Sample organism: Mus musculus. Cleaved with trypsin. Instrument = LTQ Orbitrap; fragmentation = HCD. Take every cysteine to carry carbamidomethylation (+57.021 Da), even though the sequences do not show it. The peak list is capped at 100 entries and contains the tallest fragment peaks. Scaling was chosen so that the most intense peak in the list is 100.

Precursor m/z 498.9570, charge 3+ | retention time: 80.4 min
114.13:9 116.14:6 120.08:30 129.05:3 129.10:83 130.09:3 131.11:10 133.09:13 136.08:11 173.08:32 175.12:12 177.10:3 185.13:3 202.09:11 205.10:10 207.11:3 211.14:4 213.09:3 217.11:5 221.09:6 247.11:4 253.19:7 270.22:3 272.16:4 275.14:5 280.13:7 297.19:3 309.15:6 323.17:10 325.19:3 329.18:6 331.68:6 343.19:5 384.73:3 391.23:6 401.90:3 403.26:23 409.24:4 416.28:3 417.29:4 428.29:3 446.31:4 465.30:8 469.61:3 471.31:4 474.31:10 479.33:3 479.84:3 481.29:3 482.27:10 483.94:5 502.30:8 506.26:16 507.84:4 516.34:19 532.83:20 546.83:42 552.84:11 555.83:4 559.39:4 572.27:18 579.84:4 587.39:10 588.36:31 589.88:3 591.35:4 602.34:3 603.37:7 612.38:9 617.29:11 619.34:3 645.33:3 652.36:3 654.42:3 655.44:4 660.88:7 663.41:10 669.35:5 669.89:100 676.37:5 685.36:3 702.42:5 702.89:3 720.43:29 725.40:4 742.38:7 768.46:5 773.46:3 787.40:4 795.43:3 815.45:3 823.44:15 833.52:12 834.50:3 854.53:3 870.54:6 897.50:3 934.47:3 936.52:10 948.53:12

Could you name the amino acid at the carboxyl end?
D = aspartate.

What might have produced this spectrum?
  [+28.0313]-QYAK[+28.0313]DIGFIK[+28.0313]LD	90%

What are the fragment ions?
{"imm F": 120.08, "a1": 129.10, "imm Y": 136.08, "internal GF-CO": 177.10, "internal GF": 205.10, "internal IK[+28.0313]": 270.22, "internal K[+28.0313]D": 272.16, "b5-NH3++": 323.17, "b5++": 331.68, "internal AK[+28.0313]D": 343.19, "internal YAK[+28.0313]": 391.23, "y3": 403.26, "internal FIK[+28.0313]": 417.29, "internal GFIK[+28.0313]": 474.31, "internal YAK[+28.0313]D": 506.26, "y4": 516.34, "y9++": 552.84, "y10-NH3++": 579.84, "y10++": 588.36, "b5-NH3": 645.33, "y11-H2O++": 660.88, "y5": 663.41, "y11++": 669.89, "y6-H2O": 702.42, "y6": 720.43, "y7": 833.52, "y8": 948.53}